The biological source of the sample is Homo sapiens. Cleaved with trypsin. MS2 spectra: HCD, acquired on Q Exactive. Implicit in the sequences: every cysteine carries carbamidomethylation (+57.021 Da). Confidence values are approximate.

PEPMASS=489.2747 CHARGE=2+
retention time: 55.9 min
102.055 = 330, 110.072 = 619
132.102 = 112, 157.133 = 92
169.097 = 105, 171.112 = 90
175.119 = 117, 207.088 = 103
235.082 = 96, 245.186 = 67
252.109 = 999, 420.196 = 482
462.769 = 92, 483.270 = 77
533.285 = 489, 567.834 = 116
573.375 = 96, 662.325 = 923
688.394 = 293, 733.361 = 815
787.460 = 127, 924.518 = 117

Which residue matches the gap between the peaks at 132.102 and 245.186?
A residue mass of 113.084, that of leucine or isoleucine (L/I), matches the observed gap of 113.084.

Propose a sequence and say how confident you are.
HNPAIEALL (confident)

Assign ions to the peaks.
102.055 is imm(E), 110.072 is imm(H), 132.102 is y1, 169.097 is internal-PA, 235.082 is b2-NH3, 245.186 is y2, 252.109 is b2, 420.196 is b4, 533.285 is b5, 662.325 is b6, 733.361 is b7

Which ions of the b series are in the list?
b2, b4, b5, b6 and b7.

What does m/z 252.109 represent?
The signal at m/z 252.109 is annotated b2: the first 2 residues (HN), charge 1+.